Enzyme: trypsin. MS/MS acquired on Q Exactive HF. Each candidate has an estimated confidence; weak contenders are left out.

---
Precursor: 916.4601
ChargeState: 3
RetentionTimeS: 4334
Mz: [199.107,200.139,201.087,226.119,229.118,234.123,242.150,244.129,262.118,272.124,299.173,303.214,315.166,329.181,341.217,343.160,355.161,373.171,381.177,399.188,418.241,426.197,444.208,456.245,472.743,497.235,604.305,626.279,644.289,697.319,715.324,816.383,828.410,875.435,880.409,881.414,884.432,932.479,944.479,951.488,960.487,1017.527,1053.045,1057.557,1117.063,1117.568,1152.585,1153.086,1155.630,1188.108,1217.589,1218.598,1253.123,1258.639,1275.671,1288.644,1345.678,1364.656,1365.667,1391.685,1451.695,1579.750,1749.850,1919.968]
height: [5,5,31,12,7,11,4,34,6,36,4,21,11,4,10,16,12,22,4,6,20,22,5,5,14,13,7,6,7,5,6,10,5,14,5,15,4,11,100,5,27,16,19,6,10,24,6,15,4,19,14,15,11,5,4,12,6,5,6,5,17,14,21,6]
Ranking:
1) TAAEAAEAIGIGLQSFC(+57.02)IPGSVADDRK, probability 99%
Theoretical neutral mass: 2746.3596 Da
Precursor mass error: -0.4 ppm
Intensity explained: 79%
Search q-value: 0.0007
Peaks accounted for:
mz,ion
303.214,y2+
418.241,y3+
604.305,y5+
944.479,y9+
472.743,y9++
1057.557,y10+
1217.589,y11+
1364.656,y12+
1451.695,y13+
1579.750,y14+
1749.850,y16+
875.435,y16++
1919.968,y18+
960.487,y18++
1117.063,y21++
1152.585,y22++
1188.108,y23++
244.129,b3+
373.171,b4+
444.208,b5+
644.289,b7+
715.324,b8+
828.410,b9+
951.488,y18-H2O++
226.119,b3-H2O+
355.161,b4-H2O+
426.197,b5-H2O+
497.235,b6-H2O+
626.279,b7-H2O+
697.319,b8-H2O+
201.087,internal AE
242.150,internal LQ
272.124,internal AAE
299.173,internal GLQ
315.166,internal GSVA
329.181,internal LQS
341.217,internal IGIG
343.160,internal AAEA
1117.568,y21++ M+1
1153.086,y22++ M+1
1218.598,y11+ M+1
1365.667,y12+ M+1